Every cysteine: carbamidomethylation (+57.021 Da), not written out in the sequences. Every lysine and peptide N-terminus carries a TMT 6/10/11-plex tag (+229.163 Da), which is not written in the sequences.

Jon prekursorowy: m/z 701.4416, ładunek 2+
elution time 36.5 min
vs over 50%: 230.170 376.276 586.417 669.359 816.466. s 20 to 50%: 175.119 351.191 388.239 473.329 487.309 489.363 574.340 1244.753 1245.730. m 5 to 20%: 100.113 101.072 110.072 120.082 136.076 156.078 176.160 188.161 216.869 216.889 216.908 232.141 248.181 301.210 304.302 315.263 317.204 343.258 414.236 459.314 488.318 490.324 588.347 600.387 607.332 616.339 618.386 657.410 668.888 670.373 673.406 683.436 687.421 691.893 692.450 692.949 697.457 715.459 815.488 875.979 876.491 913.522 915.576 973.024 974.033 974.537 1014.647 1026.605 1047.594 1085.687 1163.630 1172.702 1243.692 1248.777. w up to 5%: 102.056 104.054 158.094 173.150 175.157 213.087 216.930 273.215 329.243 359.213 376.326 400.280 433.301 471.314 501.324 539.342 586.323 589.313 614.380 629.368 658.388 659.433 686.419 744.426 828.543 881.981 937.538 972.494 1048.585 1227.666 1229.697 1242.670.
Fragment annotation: y1+ +K (376.28); y2+ +I (489.36); y3+ +P (586.42); y4+ +E (715.46); y5+ +L (828.54); y6+ +S (915.58); y7+ +V (1014.65); y8+ +A (1085.69); b1+ +S (317.20); b2+ +A (388.24); b3+ +V (487.31); b4+ +S (574.34); b5+ +L (687.42); b6+ +E (816.47); b7+ +P (913.52); b8+ +I (1026.61); y4-H2O+ (697.46); a3+ (459.31); a5+ (659.43); imm E (102.06); whole tag (230.17)
Best match: SAVSLEPIK (near certain, 99%)
Precursor mass error: +3.0 ppm | Source protein: Serine-threonine kinase receptor-associated protein (Strap, Q5XIG8) | Location: 210-218 | Observed mass: 1400.869 Da | Stretches of unproven order: none

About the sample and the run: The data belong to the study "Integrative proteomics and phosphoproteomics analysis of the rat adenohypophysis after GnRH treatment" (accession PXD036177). The sample under study is from Rattus norvegicus. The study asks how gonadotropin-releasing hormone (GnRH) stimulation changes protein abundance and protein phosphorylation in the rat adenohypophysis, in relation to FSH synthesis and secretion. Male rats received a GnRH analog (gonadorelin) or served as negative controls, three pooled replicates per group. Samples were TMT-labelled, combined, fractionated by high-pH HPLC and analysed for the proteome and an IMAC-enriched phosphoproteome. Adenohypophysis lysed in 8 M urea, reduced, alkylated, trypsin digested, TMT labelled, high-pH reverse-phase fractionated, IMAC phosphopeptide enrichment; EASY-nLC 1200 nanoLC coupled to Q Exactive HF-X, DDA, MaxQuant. Conditions of this sample: material: adenohypophysis; multiplexed conditions: negative control and GnRH (gonadorelin) treated. Protease: trypsin. For these spectra the fragmentation method was HCD.